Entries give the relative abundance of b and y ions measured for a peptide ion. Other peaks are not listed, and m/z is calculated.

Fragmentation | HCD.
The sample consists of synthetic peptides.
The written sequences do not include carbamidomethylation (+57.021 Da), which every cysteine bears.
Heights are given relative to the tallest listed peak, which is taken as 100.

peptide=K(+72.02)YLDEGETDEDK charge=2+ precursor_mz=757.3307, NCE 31
147.11 31 y1
262.14 20 y2
364.19 65 b2
391.18 12 y3
477.27 36 b3
506.21 18 y4
562.24 1 b9++
592.30 9 b4
607.26 31 y5
721.34 2 b5
736.30 20 y6
793.32 25 y7
922.36 36 y8
1008.45 3 b8
1037.39 58 y9
1150.47 100 y10
1252.52 1 b10
1313.54 19 y11

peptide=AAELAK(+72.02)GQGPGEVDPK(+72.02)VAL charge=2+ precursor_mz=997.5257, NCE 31
132.10 16 y1
143.08 40 b2
272.12 35 b3
302.21 15 y3
385.21 100 b4
456.25 74 b5
500.27 9 y9++
577.31 12 y11++
599.38 30 y5
656.36 49 b6
698.34 20 b14++
713.38 33 b7
841.44 65 b8
896.46 17 b17++
898.46 22 b9
926.49 4 y17++
931.98 7 b18++
999.54 1 y9
1052.54 2 b11
1096.59 2 y10
1153.61 16 y11
1181.58 21 b12
1280.65 34 b13
1281.67 26 y12
1395.68 31 b14
1609.84 6 y15

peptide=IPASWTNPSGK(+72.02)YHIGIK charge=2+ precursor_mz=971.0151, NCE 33
147.11 17 y1
211.14 19 b2
260.20 10 y2
282.18 14 b3
317.22 22 y3
369.21 12 b4
430.30 16 y4
567.36 18 y5
730.42 11 y6
756.37 11 b13++
770.38 11 b7
841.42 15 b15++
914.47 17 y16++
954.47 4 b9
987.56 9 y8
1074.59 11 y9
1171.65 100 y10
1285.69 37 y11
1386.74 41 y12
1511.73 6 b13
1572.82 13 y13
1659.85 10 y14
1730.89 11 y15

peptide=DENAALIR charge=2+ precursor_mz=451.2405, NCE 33
175.12 100 y1
245.08 40 b2
288.20 25 y2
359.12 15 b3
401.29 44 y3
430.16 4 b4
472.32 64 y4
543.36 52 y5
657.40 87 y6

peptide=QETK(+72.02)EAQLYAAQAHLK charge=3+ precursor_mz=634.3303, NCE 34
147.11 13 y1
258.11 7 b2
260.20 13 y2
334.20 4 y6++
344.66 9 b5++
359.16 6 b3
369.72 5 y7++
380.18 16 b6++
397.26 27 y3
444.21 5 b7++
451.25 15 y8++
468.29 27 y4
500.75 2 b8++
507.79 1 y9++
559.27 10 b4
596.35 17 y5
667.39 65 y6
688.31 22 b5
738.43 100 y7
759.35 12 b6
887.41 23 b7
901.49 89 y8
1000.49 10 b8
1014.57 33 y9
1142.63 4 y10
1213.67 4 y11
1342.71 2 y12

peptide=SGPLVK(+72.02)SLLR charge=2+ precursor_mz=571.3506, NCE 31
145.06 30 b2
175.12 100 y1
242.11 61 b3
288.20 32 y2
355.20 24 b4
394.26 3 y6++
401.29 6 y3
454.27 18 b5
488.32 31 y4
499.32 67 y8++
527.83 5 y9++
654.38 2 b6
688.44 93 y5
787.50 91 y6
900.59 29 y7
967.58 4 b9
997.64 1 y8

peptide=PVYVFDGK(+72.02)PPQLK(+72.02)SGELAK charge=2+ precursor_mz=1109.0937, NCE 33
147.11 4 y1
197.13 31 b2
331.23 3 y3
360.19 42 b3
459.26 15 b4
523.30 3 y9++
604.33 9 y6
606.33 5 b5
620.35 4 y11++
721.36 9 b6
804.45 6 y7
917.53 6 y8
978.49 3 b8
1045.59 3 y9
1142.64 13 y10
1239.69 100 y11
1496.83 8 y13
1611.86 6 y14
1758.93 6 y15

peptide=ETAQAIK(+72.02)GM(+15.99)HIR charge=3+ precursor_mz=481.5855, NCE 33
175.12 43 y1
213.13 4 y3++
231.10 9 b2
286.65 2 y4++
288.20 29 y2
302.13 1 b3
315.16 14 y5++
415.22 79 y6++
425.26 31 y3
471.76 33 y7++
507.28 37 y8++
571.31 7 y9++
572.30 9 y4
606.83 5 y10++
629.32 100 y5
657.35 1 y11++
829.43 73 y6
942.52 16 y7
1013.56 18 y8

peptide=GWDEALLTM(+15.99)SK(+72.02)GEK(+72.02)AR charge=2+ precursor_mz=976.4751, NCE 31
175.12 77 y1
244.11 45 b2
246.16 21 y2
359.14 49 b3
446.27 34 y3
488.18 20 b4
559.21 18 b5
575.31 24 y4
632.34 57 y5
672.30 34 b6
689.32 2 b12++
785.38 11 b7
832.45 22 y6
854.92 8 y14++
919.48 65 y7
1033.47 12 b9
1066.52 34 y8
1120.50 8 b10
1167.57 100 y9
1280.65 41 y10
1393.74 1 y11
1464.77 14 y12
1708.84 4 y14

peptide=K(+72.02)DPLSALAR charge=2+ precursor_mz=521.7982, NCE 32
175.12 48 y1
246.16 11 y2
263.65 1 b4++
316.15 39 b2
359.24 6 y3
364.23 35 y7++
413.20 11 b3
430.28 7 y4
517.31 22 y5
526.29 1 b4
613.32 7 b5
630.39 23 y6
727.45 100 y7
842.47 13 y8
868.48 3 b8

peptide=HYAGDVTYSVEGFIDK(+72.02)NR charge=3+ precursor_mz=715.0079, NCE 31
175.12 60 y1
289.16 7 y2
301.13 16 b2
359.20 24 y5++
372.17 6 b3
372.67 4 b7++
454.20 6 b8++
489.28 30 y3
497.72 8 b9++
544.22 12 b5
604.30 65 y4
643.28 34 b6
717.39 26 y5
744.33 36 b7
864.46 23 y6
886.43 9 y15++
907.39 29 b8
921.48 100 y7
921.95 6 y16++
994.43 13 b9
1003.48 3 y17++
1050.52 52 y8
1149.59 7 y9
1222.54 5 b11
1279.56 3 b12
1399.69 8 y11
1426.63 4 b13

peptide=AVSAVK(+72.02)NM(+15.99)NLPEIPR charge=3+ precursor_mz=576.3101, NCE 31
171.11 28 b2
175.12 33 y1
258.14 13 b3
272.17 21 y2
306.18 19 y5++
329.18 40 b4
385.26 5 y3
428.25 4 b5
445.23 14 b8++
514.30 5 y4
550.28 8 y9++
558.79 4 b10++
611.35 100 y5
650.34 4 y10++
724.44 4 y6
728.38 4 b13++
838.48 6 y7
1003.49 5 b9
1099.56 2 y9

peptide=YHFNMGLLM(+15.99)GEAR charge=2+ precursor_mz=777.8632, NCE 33
175.12 12 y1
246.16 12 y2
301.13 100 b2
432.22 5 y4
448.20 27 b3
562.24 6 b4
579.26 3 y5
692.34 4 y6
693.28 1 b5
696.33 7 y12++
805.42 2 y7
862.45 10 y8
976.47 1 b8
993.49 6 y9
1107.53 18 y10
1254.60 24 y11